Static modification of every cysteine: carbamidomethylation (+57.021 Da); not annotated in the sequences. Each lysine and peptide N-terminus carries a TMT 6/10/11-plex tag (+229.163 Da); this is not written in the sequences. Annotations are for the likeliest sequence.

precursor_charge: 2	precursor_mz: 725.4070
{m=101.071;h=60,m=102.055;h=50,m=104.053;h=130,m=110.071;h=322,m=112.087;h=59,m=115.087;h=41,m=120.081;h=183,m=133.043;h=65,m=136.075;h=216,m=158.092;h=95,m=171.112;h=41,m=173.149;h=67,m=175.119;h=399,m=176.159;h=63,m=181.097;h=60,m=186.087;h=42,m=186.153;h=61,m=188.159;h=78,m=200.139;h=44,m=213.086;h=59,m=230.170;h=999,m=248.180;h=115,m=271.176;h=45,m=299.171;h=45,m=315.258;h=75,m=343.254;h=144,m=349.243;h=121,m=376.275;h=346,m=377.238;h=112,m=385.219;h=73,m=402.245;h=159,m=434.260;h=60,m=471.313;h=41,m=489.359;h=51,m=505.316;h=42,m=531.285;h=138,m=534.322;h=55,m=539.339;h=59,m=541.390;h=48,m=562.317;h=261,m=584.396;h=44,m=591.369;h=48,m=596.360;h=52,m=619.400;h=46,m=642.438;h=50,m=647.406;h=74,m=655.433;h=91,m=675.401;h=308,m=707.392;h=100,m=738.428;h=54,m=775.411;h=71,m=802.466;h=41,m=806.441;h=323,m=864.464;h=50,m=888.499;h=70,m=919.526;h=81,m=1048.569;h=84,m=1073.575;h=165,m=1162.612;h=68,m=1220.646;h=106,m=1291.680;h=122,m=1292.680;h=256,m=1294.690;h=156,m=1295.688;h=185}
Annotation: 101.071 = imm. Q | 102.055 = imm. E | 104.053 = imm. M | 112.087 = imm. R-NH3 | 120.081 = imm. F | 158.092 = y1-NH3 | 175.119 = y1 | 230.170 = whole tag | 271.176 = y2-NH3 | 299.171 = internal GQI | 349.243 = a1 | 377.238 = b1 | 385.219 = y3-NH3 | 402.245 = y3 | 434.260 = b2 | 531.285 = y4 | 534.322 = a3 | 562.317 = b3 | 647.406 = a4 | 675.401 = b4 | 775.411 = y6 | 806.441 = b5 | 888.499 = y7 | 919.526 = b6 | 1048.569 = b7 | 1073.575 = y9 | 1162.612 = b8
Peptide candidates: {"FGQIMIENLR": "99%"}
PTMs: only the fixed ones | Formula: C62[13C]4H109N16[15N]O17S | Monoisotopic mass: 1448.8013 Da | Matched intensity: 55% | Cleavages seen: 9 of 9 | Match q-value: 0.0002 | Protein's organism: Mus musculus | Precursor neutral mass: 1448.799 Da | Order not shown by the fragments: none

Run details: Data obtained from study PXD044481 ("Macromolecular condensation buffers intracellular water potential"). Species of origin: Mus musculus. Sample details: material: primary lung fibroblasts; tmt channels: control, hypoosmotic, hyperosmotic, low temperature, high temperature (duplicates) mixed in one run. Protease used: trypsin. These are HCD spectra acquired on Q Exactive.